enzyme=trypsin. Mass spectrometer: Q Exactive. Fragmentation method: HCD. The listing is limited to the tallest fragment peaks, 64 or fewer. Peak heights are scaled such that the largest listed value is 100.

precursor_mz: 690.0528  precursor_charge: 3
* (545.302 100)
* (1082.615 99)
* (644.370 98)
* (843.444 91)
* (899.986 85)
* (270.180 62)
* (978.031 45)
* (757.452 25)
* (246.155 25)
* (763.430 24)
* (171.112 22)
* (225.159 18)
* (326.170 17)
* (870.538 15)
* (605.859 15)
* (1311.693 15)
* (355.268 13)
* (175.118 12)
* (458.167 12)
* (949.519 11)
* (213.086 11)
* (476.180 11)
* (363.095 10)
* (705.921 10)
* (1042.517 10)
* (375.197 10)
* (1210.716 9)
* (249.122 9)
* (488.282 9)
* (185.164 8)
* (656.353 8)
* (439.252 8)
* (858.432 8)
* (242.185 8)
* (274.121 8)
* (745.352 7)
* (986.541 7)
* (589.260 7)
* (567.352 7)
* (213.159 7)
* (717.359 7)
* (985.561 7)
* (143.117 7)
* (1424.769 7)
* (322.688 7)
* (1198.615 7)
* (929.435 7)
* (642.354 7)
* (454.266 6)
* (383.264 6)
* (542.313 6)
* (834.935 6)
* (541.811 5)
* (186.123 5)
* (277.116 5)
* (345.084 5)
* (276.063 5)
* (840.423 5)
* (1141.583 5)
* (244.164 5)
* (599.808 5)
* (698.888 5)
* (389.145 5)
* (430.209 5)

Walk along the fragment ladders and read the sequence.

From precursor m/z 690.0528 and charge 3+, the neutral mass comes to 2067.137 Da.

y fragments, read from the C-terminus, starting with one water and one proton (19.018):
y1 175.118: +156.100 = R
y2 246.155: +71.037 = A
y3 375.197: +129.042 = E
y4 488.282: +113.085 = L/I
y5 545.302: +57.020 = G
y6 644.370: +99.068 = V
y7 757.452: +113.082 = L/I
y8 870.538: +113.086 = L/I
y9 985.561: +115.023 = D
y10 1082.615: +97.054 = P
y11 1210.716: +128.101 = K
Mass difference, last y ion to MH+: 857.43 = a gap that this step does not resolve

b series, reading in from the N-terminus, initial value a proton (1.007):
b2 171.112: +170.105 = a mass that would fit A + V, or G + L/I
b3 270.180: +99.068 = V
b4 383.264: +113.084 = L/I
b ion 745.352: +362.088 = a gap that this step does not resolve
b ion 858.432: +113.080 = L/I
b ion 1198.615: +340.183 = a gap that this step does not resolve
b ion 1311.693: +113.078 = L/I
b ion 1424.769: +113.076 = L/I

Reading, N- to C-terminus: [gap 170.105]VL[gap 362.088]LKPDLLVGLEAR (unresolved stretches are given as masses). I and L are not distinguished.

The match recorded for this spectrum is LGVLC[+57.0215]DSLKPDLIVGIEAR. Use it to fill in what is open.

LG weighs 170.106, for the gap of 170.105.
C[+57.0215]DS weighs 362.090, for the gap of 362.088.
Its calculated mass is 2067.140 Da, and the precursor gives 2067.137.

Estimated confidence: confident
Ions assigned: 175.118 = y(1); 246.155 = y(2); 375.197 = y(3); 488.282 = y(4); 545.302 = y(5); 644.370 = y(6); 322.688 = y(6)^2; 757.452 = y(7); 870.538 = y(8); 985.561 = y(9); 1082.615 = y(10); 541.811 = y(10)^2; 1210.716 = y(11); 605.859 = y(11)^2; 705.921 = y(13)^2; 763.430 = y(14)^2; 843.444 = y(15)^2; 899.986 = y(16)^2; 949.519 = y(17)^2; 978.031 = y(18)^2; 171.112 = b(2); 270.180 = b(3); 383.264 = b(4); 745.352 = b(7); 858.432 = b(8); 1198.615 = b(11); 599.808 = b(11)^2; 1311.693 = b(12); 656.353 = b(12)^2; 1424.769 = b(13); 834.935 = y(15)-NH3^2; 840.423 = b(8)-H2O; 143.117 = a(2); 242.185 = a(3); 355.268 = a(4); 717.359 = a(7); 185.164 = VL-CO internal; 213.086 = PD internal; 213.159 = VL internal; 274.121 = LC[+57.0215] internal; 276.063 = C[+57.0215]D internal; 326.170 = PDL internal; 345.084 = C[+57.0215]DS-H2O internal; 363.095 = C[+57.0215]DS internal; 389.145 = LC[+57.0215]D internal; 430.209 = GVLC[+57.0215] internal; 439.252 = PDLI internal; 454.266 = LKPD internal; 476.180 = LC[+57.0215]DS internal; 542.313 = y(10)^2 isotope